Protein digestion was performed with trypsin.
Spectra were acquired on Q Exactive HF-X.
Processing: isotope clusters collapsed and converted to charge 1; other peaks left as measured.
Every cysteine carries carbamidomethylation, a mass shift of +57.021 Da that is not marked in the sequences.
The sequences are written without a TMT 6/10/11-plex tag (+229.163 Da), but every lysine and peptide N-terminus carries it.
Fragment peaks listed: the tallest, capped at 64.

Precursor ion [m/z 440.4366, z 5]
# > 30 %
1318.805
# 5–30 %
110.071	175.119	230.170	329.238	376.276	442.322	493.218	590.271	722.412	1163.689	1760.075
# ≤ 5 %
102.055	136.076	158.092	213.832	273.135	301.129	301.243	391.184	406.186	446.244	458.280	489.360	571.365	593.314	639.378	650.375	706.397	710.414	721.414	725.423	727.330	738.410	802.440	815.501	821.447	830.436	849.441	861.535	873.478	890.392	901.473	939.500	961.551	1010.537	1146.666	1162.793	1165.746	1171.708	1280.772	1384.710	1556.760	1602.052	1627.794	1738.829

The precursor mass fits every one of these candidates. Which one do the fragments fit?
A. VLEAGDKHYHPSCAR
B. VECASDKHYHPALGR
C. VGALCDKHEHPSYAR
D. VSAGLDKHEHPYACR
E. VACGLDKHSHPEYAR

Candidate A. b and y ion matches: 13 for A, 4 for B, 3 for C, 3 for D and 2 for E.

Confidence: 99%
Matched peaks: 102.055 = E immonium; 110.071 = H immonium; 136.076 = Y immonium; 158.092 = y1-NH3; 175.119 = y1; 230.170 = intact tag; 301.243 = a1; 329.238 = b1; 406.186 = y3; 442.322 = b2; 493.218 = y4; 571.365 = b3; 590.271 = y5; 727.330 = y6; 890.392 = y7; 1171.708 = b7; 1384.710 = y9; 1556.760 = y11; 1627.794 = y12; 1738.829 = y13-H2O